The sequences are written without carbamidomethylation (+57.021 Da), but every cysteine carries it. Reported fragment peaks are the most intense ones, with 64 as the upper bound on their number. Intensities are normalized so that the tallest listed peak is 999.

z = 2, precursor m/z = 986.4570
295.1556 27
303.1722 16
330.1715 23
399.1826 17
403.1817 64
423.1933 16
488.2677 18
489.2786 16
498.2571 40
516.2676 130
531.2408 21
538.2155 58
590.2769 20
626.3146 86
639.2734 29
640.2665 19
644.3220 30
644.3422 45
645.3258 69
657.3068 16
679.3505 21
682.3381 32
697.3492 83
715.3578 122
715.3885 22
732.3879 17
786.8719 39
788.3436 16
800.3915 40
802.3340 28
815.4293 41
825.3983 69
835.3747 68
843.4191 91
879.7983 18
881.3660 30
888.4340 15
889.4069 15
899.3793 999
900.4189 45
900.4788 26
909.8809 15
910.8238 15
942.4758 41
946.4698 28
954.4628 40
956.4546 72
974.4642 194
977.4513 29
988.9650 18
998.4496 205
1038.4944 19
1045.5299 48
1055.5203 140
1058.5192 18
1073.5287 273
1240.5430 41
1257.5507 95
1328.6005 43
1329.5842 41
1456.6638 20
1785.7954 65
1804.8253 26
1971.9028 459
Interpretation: SVSELQAQMVPYTDEM[+15.9949]K, probability 99%
Precursor error: +1.5 ppm; Protein: Apolipoprotein A-IV (LOC116047179, A0A8C9X325); Location: 167-183; Order not shown by the fragments: S1-V2, S3-E4, E15-K17
Fragment ions:
295.1556 27 ?
303.1722 16 ?
330.1715 23 ?
399.1826 17 ?
403.1817 64 b4
423.1933 16 y3
488.2677 18 a5
489.2786 16 ?
498.2571 40 b5-H2O
516.2676 130 b5
531.2408 21 ?
538.2155 58 y4
590.2769 20 ?
626.3146 86 b6-H2O
639.2734 29 y5
640.2665 19 ?
644.3220 30 b6
644.3422 45 ?
645.3258 69 ?
657.3068 16 ?
679.3505 21 ?
682.3381 32 ?
697.3492 83 b7-H2O
715.3578 122 b7
715.3885 22 ?
732.3879 17 ?
786.8719 39 ?
788.3436 16 ?
800.3915 40 ?
802.3340 28 y6
815.4293 41 a8
825.3983 69 b8-H2O
835.3747 68 ?
843.4191 91 b8
879.7983 18 ?
881.3660 30 y7-H2O
888.4340 15 ?
889.4069 15 ?
899.3793 999 y7
900.4189 45 ?
900.4788 26 ?
909.8809 15 ?
910.8238 15 ?
942.4758 41 ?
946.4698 28 a9
954.4628 40 parent-CH4SO²⁺
956.4546 72 b9-H2O
974.4642 194 b9
977.4513 29 parent-H2O²⁺
988.9650 18 ?
998.4496 205 y8
1038.4944 19 ?
1045.5299 48 a10
1055.5203 140 b10-H2O
1058.5192 18 ?
1073.5287 273 b10
1240.5430 41 y10-NH3
1257.5507 95 y10
1328.6005 43 y11
1329.5842 41 ?
1456.6638 20 y12
1785.7954 65 y15
1804.8253 26 ?
1971.9028 459 parent

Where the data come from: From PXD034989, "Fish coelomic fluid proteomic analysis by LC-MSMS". Proteins were cut into peptides with trypsin. Source instrument: timsTOF Pro.